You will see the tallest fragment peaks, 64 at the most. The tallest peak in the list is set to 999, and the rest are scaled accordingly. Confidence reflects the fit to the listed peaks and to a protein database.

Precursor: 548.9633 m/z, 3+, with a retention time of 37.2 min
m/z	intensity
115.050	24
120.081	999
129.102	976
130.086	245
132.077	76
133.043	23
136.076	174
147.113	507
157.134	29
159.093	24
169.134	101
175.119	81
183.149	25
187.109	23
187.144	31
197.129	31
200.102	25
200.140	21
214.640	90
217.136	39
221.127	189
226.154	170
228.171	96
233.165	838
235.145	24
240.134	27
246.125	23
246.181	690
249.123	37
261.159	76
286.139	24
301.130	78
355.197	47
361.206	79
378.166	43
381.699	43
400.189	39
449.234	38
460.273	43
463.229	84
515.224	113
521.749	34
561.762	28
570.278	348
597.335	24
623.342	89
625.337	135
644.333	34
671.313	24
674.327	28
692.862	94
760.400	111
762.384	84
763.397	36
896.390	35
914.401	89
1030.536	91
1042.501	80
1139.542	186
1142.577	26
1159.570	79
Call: FIPKENGVHYVDVK - almost certain
Elemental formula: C77H117N19O21
Monoisotopic mass: 1643.8671 Da
Error: +0.6 ppm
Intensity explained: 72%
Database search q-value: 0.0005
From protein: Filamin-A (DPMN_032751, A0A9D4RKE0)
Taxon: Dreissena polymorpha
Observed mass: 1643.868 Da
Order taken from the database: F1-I2, N6-V8
Interpreted peaks: 147.113 (y1) | 246.181 (y2) | 361.206 (y3) | 460.273 (y4) | 623.342 (y5) | 760.400 (y6) | 1030.536 (y9) | 1159.570 (y10) | 644.333 (y11 2+) | 692.862 (y12 2+) | 261.159 (b2) | 129.102 (y1-H2O) | 130.086 (y1-NH3) | 228.171 (y2-H2O) | 235.145 (b4-NH3 2+) | 597.335 (b5-H2O) | 233.165 (a2) | 226.154 (internal-PK) | 301.130 (internal-HY) | 355.197 (internal-PKE) | 378.166 (internal-YVD) | 515.224 (internal-HYVD) | 120.081 (immonium F) | 136.076 (immonium Y)

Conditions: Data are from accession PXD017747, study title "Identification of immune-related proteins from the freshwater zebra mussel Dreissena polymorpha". Derived from Dreissena polymorpha. The proteins were cleaved with trypsin. Spectrometer: Q Exactive HF.